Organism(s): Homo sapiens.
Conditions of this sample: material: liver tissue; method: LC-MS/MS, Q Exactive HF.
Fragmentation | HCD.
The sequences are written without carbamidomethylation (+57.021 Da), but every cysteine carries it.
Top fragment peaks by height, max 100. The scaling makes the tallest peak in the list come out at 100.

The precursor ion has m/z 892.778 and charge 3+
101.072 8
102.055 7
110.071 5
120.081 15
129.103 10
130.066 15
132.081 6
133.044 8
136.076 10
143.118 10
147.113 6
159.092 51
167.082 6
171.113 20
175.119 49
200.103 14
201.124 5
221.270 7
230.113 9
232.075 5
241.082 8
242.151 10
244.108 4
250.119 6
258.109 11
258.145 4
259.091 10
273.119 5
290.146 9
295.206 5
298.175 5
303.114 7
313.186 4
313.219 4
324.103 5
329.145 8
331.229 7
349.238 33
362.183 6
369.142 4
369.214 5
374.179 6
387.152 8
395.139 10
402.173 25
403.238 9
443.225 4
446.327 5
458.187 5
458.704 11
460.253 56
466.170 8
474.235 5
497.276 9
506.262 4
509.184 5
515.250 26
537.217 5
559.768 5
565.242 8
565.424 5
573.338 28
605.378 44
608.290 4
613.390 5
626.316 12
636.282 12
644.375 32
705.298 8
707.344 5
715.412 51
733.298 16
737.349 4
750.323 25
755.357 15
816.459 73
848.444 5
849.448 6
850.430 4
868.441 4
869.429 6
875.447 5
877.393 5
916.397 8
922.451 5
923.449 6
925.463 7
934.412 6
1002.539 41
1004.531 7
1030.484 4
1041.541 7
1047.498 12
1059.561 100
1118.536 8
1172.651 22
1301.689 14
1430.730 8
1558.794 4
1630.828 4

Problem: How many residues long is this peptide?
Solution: Length: 25 residues.

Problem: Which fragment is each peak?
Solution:
mz,ion
1059.561,y10
816.459,y8
460.253,y4
715.412,y7
159.092,immonium W
175.119,y1
1002.539,y9
644.375,y6
573.338,y5
750.323,b7
1172.651,y11
171.113,b2
733.298,b7-NH3
1301.689,y12
200.103,int. AQ
636.282,b6
1047.498,b10
626.316,int. PSLAQE
258.109,int. QE
136.076,immonium Y
242.151,b3
259.091,int. EE
395.139,int. ACY
143.118,a2
290.146,y2
230.113,int. QE-CO
497.276,int. PSLAQ
133.044,immonium C(cam)
916.397,b9-H2O
101.072,immonium Q
387.152,int. QEE
1430.730,y13
565.242,b5
1118.536,b11
241.082,int. EE-H2O
329.145,int. AQE
303.114,int. AAC
102.055,immonium E
1041.541,y10-H2O
934.412,b9
458.187,int. AQEE
232.075,int. AC
273.119,y2-NH3
369.214,int. PSLA
201.124,int. SL
509.184,int. CYAN
298.175,int. PSL
324.103,int. CY
1558.794,y14
608.290,a6
313.186,int. LAQ
244.108,int. GW
369.142,int. QEE-H2O
443.225,y4-NH3

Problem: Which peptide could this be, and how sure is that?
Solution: VAACYANPSLAQEELGWTAALGLDR
P(correct): 99%

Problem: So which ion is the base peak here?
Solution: That peak, m/z 1059.561, is y10: the last 10 residues (GWTAALGLDR), charge 1+.

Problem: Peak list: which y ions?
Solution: y1, y2, y4, y5, y6, y7, y8, y9, y10, y11, y12, y13 and y14.

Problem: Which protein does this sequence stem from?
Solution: UDP-glucose 4-epimerase (GALE, Q14376), residues 304 to 328.

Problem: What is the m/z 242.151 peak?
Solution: For m/z 242.151, the assignment is b3: the first 3 residues (VAA), charge 1+.